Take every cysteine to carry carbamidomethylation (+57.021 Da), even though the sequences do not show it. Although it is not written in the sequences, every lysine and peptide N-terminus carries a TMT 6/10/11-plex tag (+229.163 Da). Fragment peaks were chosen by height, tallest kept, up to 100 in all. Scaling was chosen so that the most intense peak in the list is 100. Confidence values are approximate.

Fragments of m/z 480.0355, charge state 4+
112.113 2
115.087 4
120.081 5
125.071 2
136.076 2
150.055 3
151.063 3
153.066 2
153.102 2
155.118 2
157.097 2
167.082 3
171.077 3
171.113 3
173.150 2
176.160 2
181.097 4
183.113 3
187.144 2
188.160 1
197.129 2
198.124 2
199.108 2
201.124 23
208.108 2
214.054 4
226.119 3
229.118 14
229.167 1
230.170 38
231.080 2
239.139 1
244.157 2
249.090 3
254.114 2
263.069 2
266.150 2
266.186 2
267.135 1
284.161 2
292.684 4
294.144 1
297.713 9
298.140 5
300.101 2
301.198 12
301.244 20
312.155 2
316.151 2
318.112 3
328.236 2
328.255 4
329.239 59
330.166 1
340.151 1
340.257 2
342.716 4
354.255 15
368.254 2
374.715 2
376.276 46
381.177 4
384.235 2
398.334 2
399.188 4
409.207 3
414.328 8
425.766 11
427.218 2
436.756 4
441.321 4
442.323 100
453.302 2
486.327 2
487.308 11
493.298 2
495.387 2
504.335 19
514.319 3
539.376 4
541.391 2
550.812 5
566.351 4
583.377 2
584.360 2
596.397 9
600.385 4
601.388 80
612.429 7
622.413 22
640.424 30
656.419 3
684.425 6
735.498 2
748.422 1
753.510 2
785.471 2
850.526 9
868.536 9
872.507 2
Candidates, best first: {"VLPTIDLSTM[Oxidation]PQK": "99%"}
Mods: oxidation on M10 | Calculated monoisotopic mass: 1916.1058 Da | Explained intensity: 77% | Cleavages seen: 10 of 12 | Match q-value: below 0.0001 | Protein: Titin (Ttn, A2ASS6) | Measured neutral mass: 1916.113 Da | Residues the ladder does not order: L7-T9
Peak labels: [(171.113, "internal PT-28"), (181.097, "internal PT-18"), (183.113, "internal LS-18"), (198.124, "internal PQ-28"), (199.108, "internal PT"), (201.124, "internal LS"), (226.119, "internal PQ"), (229.118, "internal ID"), (230.170, "cleaved tag"), (231.080, "internal TM[Oxidation]-18"), (244.157, "y2-17^2+"), (249.090, "internal TM[Oxidation]"), (292.684, "y3-17^2+"), (298.140, "internal DLS-18"), (301.198, "y3^2+"), (301.244, "a1"), (312.155, "internal TID-18"), (316.151, "internal DLS"), (329.239, "b1"), (330.166, "internal TID"), (342.716, "y4-64^2+"), (374.715, "y4^2+"), (376.276, "y1"), (414.328, "a2"), (427.218, "internal PTID"), (442.323, "b2"), (486.327, "y2-18"), (487.308, "y2-17"), (504.335, "y2"), (539.376, "b3"), (583.377, "y3-18"), (584.360, "y3-17"), (601.388, "y3"), (612.429, "a4"), (622.413, "b4-18"), (640.424, "b4"), (684.425, "y4-64"), (735.498, "b5-18"), (748.422, "y4"), (753.510, "b5"), (785.471, "y5-64"), (850.526, "b6-18"), (868.536, "b6"), (872.507, "y6-64")]

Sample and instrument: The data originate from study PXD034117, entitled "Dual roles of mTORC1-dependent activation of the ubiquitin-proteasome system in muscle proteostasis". Sample from Mus musculus. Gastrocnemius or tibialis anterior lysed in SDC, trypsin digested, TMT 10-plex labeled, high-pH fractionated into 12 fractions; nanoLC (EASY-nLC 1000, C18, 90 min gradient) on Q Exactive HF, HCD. Conditions of this sample: material: skeletal muscle. Digestion protease: trypsin. The mass spectrometer used for acquisition was Q Exactive HF.